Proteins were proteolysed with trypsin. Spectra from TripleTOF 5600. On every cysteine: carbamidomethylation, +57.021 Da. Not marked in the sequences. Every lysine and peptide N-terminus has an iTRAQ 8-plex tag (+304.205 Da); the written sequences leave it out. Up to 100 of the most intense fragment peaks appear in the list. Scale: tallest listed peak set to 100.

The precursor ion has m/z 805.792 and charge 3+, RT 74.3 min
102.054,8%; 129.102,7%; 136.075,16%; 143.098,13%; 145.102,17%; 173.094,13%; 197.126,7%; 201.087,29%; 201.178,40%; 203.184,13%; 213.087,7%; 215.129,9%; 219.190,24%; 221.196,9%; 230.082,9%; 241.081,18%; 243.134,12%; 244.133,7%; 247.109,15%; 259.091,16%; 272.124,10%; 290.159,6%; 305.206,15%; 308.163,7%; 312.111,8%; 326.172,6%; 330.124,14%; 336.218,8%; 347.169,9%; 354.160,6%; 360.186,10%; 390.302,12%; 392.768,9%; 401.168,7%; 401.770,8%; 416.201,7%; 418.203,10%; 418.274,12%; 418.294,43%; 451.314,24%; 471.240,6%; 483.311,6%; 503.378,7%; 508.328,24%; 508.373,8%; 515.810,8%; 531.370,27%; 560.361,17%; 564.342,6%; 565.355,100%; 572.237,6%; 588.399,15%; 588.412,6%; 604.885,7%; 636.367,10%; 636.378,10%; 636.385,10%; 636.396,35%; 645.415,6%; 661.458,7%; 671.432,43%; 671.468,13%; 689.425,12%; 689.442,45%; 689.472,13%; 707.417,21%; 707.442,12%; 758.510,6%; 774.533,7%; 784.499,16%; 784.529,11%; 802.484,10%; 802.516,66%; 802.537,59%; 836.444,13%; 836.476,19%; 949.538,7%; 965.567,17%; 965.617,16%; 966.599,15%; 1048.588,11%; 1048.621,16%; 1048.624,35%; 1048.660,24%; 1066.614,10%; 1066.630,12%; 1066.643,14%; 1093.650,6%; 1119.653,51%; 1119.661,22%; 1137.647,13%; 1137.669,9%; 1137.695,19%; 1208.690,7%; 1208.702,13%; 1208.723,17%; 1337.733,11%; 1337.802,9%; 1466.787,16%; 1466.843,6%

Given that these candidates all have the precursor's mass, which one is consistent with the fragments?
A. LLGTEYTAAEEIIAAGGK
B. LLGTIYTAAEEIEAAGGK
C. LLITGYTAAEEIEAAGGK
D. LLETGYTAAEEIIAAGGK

The answer is LLGTIYTAAEEIEAAGGK, option B. b and y ions matched: 8 for A, 15 for B, 13 for C and 6 for D.

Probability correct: 0.99
Labelled peaks: 451.314 (y1) | 565.355 (y3) | 636.396 (y4) | 707.442 (y5) | 836.476 (y6) | 418.294 (b1) | 531.370 (b2) | 588.399 (b3) | 689.442 (b4) | 802.537 (b5) | 965.617 (b6) | 1066.643 (b7) | 1137.695 (b8) | 1208.723 (b9) | 1466.787 (b11) | 671.432 (b4-H2O) | 784.529 (b5-H2O) | 1048.624 (b7-H2O) | 1119.661 (b8-H2O) | 390.302 (a1) | 503.378 (a2) | 774.533 (a5) | 272.124 (int. AAE) | 401.168 (int. AAEE) | 102.054 (imm E) | 136.075 (imm Y)